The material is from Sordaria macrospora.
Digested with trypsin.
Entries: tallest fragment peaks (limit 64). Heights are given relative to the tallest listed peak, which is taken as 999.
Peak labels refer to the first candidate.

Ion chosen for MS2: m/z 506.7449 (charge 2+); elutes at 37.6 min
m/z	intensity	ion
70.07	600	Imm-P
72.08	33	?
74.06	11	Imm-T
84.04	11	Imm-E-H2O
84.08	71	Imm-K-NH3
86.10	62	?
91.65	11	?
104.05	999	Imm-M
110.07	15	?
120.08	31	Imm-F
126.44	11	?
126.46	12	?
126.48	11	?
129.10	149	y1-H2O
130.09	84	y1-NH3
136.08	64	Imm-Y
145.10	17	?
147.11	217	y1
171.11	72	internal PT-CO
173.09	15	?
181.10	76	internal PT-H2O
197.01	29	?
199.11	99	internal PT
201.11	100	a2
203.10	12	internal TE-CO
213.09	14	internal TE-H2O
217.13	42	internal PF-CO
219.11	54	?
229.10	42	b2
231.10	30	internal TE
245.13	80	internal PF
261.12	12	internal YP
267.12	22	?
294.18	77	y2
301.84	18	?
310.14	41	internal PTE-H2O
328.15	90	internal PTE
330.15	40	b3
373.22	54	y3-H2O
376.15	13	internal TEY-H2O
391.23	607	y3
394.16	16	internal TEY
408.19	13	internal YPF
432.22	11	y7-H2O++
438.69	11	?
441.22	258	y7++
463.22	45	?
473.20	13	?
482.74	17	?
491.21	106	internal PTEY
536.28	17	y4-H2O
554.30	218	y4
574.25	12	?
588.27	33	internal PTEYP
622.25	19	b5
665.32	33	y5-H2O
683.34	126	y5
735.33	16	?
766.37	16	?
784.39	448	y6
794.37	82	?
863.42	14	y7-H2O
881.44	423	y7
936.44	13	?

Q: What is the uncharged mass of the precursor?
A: The value is 1011.475 Da, the product of (m/z − 1.00728) and 2.

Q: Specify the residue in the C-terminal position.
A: Lysine, written K.

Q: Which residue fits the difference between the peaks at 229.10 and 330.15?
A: Observed difference: 101.05. Matching residue: threonine (T). Residue mass: 101.05.

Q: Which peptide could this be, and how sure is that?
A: MPTEYPFK
P(correct): 0.99